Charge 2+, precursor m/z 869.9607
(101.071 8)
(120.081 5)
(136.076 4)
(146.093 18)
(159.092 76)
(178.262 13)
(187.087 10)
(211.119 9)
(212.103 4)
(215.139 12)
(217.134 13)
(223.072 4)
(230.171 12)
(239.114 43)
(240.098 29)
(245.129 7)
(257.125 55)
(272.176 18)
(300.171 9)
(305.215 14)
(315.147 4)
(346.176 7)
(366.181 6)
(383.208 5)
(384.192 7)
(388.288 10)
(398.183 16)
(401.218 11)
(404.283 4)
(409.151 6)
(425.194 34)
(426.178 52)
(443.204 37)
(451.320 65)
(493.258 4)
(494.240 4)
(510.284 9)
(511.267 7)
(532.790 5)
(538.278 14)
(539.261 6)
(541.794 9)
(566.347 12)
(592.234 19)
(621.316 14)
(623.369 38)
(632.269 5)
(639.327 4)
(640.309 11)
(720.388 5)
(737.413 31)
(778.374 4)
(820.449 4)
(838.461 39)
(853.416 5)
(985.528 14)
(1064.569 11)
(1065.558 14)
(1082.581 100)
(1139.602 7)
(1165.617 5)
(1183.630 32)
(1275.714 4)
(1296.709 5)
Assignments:
101.071 → a1
120.081 → immonium F
159.092 → immonium W
215.139 → internal-IT
217.134 → internal-PF-CO
239.114 → b2-H2O
240.098 → b2-NH3
245.129 → internal-PF
257.125 → b2
272.176 → internal-WI-CO
300.171 → internal-WI
305.215 → tag ion
315.147 → internal-QW
346.176 → internal-TPF
383.208 → internal-WIT-H2O
401.218 → internal-WIT
425.194 → b3-H2O
426.178 → b3-NH3
443.204 → b3
451.320 → y1
532.790 → y7-H2O²⁺
538.278 → b4-H2O
539.261 → b4-NH3
541.794 → y7²⁺
566.347 → y2
623.369 → y3
632.269 → internal-PFTNGD
639.327 → b5-H2O
640.309 → b5-NH3
720.388 → y4-NH3
737.413 → y4
820.449 → y5-H2O
838.461 → y5
985.528 → y6
1064.569 → y7-H2O
1065.558 → y7-NH3
1082.581 → y7
1165.617 → y8-H2O
1183.630 → y8
1296.709 → y9
Candidate sequences:
1) QQWITPFTNGDK[+304.2071] (confidence 0.99)
Elemental formula: C73[13C]7H120N18[15N]2O23 | Theoretical neutral mass: 1737.9011 Da | Intensity explained: 81% | Bonds covered: 10 of 11 | Protein match: Short-chain specific acyl-CoA dehydrogenase, mitochondrial (Acads, Q07417) | Residues: 137-148

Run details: Source organism: Mus musculus. Sample details: material: heart. Digestion: trypsin. Fragmentation: HCD; instrument: Orbitrap Fusion Lumos.